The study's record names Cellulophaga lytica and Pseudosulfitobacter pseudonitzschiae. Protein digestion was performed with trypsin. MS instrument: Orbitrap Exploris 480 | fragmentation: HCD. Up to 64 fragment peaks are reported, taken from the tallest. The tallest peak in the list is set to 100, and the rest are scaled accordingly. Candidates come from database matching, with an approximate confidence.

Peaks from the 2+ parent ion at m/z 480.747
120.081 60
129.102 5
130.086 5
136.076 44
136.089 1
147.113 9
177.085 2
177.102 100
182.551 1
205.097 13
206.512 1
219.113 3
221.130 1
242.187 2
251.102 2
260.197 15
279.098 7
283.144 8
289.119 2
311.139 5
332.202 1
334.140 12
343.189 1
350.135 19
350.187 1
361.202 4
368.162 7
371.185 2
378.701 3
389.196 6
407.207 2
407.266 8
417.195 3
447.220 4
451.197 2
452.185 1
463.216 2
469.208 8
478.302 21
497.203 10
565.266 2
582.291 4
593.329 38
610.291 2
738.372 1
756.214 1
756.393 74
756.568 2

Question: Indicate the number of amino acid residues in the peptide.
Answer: 8 residues.

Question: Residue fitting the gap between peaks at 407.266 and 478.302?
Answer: The gap is 71.036, which matches alanine (A), residue mass 71.037.

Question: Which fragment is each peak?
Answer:
ion	m/z
imm(F)	120.081
y1-H2O	129.102
y1-NH3	130.086
imm(Y)	136.076
y1	147.113
a2	177.102
b2	205.097
internal AF	219.113
y2-H2O	242.187
internal YD-CO	251.102
y2	260.197
internal YD	279.098
internal FY-CO	283.144
internal FY	311.139
internal DAF	334.140
internal YDA	350.135
b3	368.162
y6^2	378.701
y3	407.266
y4	478.302
internal FYDA	497.203
y5	593.329
y6	756.393

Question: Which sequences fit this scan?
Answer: GFYDAFLK
Conf.: 0.99

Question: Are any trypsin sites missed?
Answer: None were missed.